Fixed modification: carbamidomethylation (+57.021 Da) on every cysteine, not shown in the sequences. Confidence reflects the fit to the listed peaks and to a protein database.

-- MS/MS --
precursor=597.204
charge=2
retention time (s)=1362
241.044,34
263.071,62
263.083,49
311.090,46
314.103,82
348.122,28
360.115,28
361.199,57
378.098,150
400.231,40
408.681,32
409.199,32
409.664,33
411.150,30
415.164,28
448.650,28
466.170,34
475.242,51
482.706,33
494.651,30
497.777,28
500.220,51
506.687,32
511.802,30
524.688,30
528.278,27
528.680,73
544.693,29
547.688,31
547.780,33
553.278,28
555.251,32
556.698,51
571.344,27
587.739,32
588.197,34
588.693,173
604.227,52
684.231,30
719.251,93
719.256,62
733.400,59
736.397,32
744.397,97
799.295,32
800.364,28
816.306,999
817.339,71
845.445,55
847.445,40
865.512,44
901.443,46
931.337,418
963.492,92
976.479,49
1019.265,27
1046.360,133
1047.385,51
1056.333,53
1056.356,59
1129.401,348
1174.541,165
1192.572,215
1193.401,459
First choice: M[+15.9949]DDPDY[+79.9663]WR [almost certain]
Elemental formula: C48H65N12O20PS | Calculated mass: 1192.3896 Da | Share of listed intensity explained: 49% | Bond coverage: 6 of 7 | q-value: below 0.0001 | Protein: Ribosome biogenesis protein BOP1 (BOP1, Q14137) | Protein's organism: Homo sapiens
Interpreted peaks: 263.071 b2+, 361.199 y2+, 378.098 b3+, 411.150 b4-CH4SO+, 466.170 y6++, 588.197 p-H2O++, 588.693 p-NH3++, 604.227 y3+, 719.256 y4+, 816.306 y5+, 931.337 y6+, 1046.360 y7+, 1193.401 p+

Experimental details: Species of origin: Homo sapiens. Sample conditions: strain: HEK293T; material: cell lysate; extract: TiO2 phosphopeptide enrichment. The proteins underwent trypsin digestion.